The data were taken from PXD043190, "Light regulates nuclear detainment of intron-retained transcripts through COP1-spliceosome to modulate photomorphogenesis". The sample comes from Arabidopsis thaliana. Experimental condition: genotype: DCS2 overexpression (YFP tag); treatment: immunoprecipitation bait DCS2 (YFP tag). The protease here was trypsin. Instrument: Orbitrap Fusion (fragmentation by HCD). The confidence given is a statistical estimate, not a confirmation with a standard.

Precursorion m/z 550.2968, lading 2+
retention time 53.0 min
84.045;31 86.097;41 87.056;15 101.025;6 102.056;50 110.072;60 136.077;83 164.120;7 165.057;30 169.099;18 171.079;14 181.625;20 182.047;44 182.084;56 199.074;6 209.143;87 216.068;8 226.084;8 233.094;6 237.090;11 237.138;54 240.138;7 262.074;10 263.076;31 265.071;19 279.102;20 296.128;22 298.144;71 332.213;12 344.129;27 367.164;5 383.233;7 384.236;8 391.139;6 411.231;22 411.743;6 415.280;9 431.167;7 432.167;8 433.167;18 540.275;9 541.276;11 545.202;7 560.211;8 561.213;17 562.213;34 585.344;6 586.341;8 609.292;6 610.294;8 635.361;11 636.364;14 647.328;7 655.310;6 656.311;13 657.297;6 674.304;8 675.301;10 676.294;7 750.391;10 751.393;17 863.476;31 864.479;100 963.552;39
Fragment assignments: y1+ at 182.08; y5+ at 635.36; y6+ at 750.39; y7+ at 863.48; b2+ at 237.14; b3-H2O+ at 332.21; a2+ at 209.14; imm L/I at 86.10; imm H at 110.07; imm Y at 136.08
Proposed peptide: HVLDSLRPY
Estimated confidence: high, 99%
Competing matches: nothing close
Chemical formula: C50H78N14O14 | Intensity explained: 33% | Backbone bonds with an ion: 4 of 8 | Neutral mass: 1098.579 Da | Specificity: one end was not made by the enzyme | Stretches of unproven order: H1-V2, S5-P8